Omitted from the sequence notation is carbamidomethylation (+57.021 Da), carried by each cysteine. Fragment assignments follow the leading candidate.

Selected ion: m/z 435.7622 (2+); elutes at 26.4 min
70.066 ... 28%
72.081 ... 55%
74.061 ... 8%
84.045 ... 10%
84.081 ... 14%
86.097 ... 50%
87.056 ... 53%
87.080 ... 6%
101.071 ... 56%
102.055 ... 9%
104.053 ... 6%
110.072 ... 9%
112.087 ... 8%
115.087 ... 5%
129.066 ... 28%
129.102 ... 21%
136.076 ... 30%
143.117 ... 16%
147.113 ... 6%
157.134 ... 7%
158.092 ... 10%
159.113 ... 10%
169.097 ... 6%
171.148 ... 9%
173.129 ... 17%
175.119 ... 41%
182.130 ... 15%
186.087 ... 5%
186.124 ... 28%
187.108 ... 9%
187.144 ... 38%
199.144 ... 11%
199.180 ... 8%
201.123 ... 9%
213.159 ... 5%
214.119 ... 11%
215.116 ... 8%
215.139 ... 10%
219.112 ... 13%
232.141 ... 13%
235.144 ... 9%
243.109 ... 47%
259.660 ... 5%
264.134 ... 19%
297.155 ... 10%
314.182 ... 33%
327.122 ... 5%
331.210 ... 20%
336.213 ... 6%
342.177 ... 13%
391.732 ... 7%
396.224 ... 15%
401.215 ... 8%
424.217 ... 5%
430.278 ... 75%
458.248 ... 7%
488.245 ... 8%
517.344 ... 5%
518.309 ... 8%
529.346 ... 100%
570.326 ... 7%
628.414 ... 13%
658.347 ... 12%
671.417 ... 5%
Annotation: 175.119 (y1), 232.141 (y2), 331.210 (y3), 430.278 (y4), 529.346 (y5), 628.414 (y6), 129.066 (b2), 243.109 (b3), 342.177 (b4), 158.092 (y1-NH3), 314.182 (y3-NH3), 424.217 (b5-NH3), 101.071 (a2), 215.116 (a3), 171.148 (internal-VV-CO), 186.087 (internal-AN), 186.124 (internal-NV-CO), 199.144 (internal-VV), 214.119 (internal-NV), 72.081 (immonium V), 87.056 (immonium N), 112.087 (immonium R-NH3)
Top candidate: GANVVVVGR
Est. probability: 99%
Mods: none | Elemental formula: C37H67N13O11 | Calculated mass: 869.5083 Da | Intensity explained: 56% | Organism: Streptomyces peucetius | Measured neutral mass: 869.510 Da | Residues whose order the peaks leave open: G1-A2

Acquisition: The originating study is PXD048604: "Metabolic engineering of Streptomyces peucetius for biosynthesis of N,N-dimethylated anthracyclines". The sample derives from Streptomyces peucetius subsp. caesius. Proteolytic enzyme: trypsin. Instrument: Q Exactive HF, HCD.